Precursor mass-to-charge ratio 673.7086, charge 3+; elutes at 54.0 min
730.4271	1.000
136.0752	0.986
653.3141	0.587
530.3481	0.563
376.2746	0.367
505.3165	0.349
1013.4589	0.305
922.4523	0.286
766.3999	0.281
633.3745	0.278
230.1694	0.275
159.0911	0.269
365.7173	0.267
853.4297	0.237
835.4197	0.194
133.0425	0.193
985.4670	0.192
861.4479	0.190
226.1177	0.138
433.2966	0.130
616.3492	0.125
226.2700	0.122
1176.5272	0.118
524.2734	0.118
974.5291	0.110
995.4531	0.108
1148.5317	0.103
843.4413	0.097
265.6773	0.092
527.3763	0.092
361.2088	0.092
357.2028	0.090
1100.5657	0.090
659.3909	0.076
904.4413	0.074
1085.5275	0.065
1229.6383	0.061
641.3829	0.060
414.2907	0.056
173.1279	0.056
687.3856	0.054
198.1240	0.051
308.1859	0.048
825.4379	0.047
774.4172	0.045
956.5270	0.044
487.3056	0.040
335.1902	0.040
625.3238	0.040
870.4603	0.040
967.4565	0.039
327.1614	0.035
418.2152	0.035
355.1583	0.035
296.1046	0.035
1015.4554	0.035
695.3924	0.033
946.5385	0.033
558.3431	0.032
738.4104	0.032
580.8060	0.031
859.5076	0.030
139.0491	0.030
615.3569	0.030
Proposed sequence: [TMT6plex]-INTESSLWSLEPGK[TMT6plex]
Confidence: confident, 99%
Monoisotopic mass: 2018.1090 Da; Bond coverage: 10 of 13; Source protein: NudC domain-containing protein 3 (NUDCD3, Q8IVD9); Position in protein: 246-259
Assigned peaks:
376.2746	y1
433.2966	y2
530.3481	y3
265.6773	y3++
659.3909	y4
859.5076	y6
558.3431	b3
687.3856	b4
774.4172	b5
861.4479	b6
974.5291	b7
641.3829	y4-H2O
843.4413	b6-H2O
956.5270	b7-H2O
1229.6383	b9-H2O
946.5385	a7
159.0911	immonium W
230.1694	whole tag

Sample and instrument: The sample originates from Homo sapiens. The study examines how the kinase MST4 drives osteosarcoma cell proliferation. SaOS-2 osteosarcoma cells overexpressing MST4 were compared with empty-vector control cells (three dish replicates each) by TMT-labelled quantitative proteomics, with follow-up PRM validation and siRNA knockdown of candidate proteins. Cell pellets lysed in SDT buffer, FASP trypsin digestion, TMT 6-plex labelling, high-pH reverse-phase fractionation, nanoLC C18 separation, Orbitrap data-dependent top10 HCD acquisition in positive mode. Conditions of this sample: strain: SaOS-2; material: osteosarcoma cells; tmt mix: MST4 overexpression and empty vector control, three replicates each. enzyme=trypsin. Spectra were recorded on Orbitrap Fusion using HCD fragmentation.